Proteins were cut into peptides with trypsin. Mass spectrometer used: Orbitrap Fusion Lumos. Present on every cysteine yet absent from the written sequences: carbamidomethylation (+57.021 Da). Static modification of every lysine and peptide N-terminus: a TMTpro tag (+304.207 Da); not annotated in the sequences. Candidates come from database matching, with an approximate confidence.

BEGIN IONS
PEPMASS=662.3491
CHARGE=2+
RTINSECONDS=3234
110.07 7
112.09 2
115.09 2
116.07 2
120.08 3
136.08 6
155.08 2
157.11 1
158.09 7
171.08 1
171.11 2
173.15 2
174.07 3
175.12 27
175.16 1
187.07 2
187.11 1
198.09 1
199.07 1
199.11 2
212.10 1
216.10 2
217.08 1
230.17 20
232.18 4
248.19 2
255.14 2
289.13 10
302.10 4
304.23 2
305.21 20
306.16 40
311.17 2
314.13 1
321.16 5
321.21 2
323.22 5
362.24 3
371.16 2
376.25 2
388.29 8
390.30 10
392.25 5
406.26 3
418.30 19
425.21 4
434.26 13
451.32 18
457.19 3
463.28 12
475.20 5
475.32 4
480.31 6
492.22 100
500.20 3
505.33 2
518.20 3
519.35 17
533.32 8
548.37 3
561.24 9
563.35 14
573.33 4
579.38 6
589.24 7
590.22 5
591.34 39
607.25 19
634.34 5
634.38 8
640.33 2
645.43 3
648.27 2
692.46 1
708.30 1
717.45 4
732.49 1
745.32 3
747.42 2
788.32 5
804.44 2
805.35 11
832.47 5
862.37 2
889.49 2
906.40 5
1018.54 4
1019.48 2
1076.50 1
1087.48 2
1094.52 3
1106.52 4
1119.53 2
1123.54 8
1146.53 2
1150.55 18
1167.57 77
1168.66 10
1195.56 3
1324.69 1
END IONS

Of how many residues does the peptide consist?
A total of 9 residues.

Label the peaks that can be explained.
{"175.12": "y1+", "306.16": "y2+", "492.22": "y4+", "607.25": "y5+", "708.30": "y6+", "805.35": "y7+", "906.40": "y8+", "418.30": "b1+", "519.35": "b2+", "717.45": "b4+", "832.47": "b5+", "889.49": "b6+", "1018.54": "b7+", "157.11": "y1-H2O+", "158.09": "y1-NH3+", "289.13": "y2-NH3+", "475.20": "y4-NH3+", "589.24": "y5-H2O+", "590.22": "y5-NH3+", "788.32": "y7-NH3+", "390.30": "a1+", "302.10": "N[Deamidated]GE internal", "314.13": "PTN[Deamidated] internal", "371.16": "PTN[Deamidated]G internal", "500.20": "PTN[Deamidated]GE internal", "112.09": "R-NH3 immonium", "305.21": "intact tag"}

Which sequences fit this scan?
LTPTN[Deamidated]GEMR (prob. 0.99)

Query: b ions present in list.
b1, b2, b4, b5, b6 and b7.

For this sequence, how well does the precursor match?
The computed m/z is 662.3485; the error is therefore +0.9 ppm.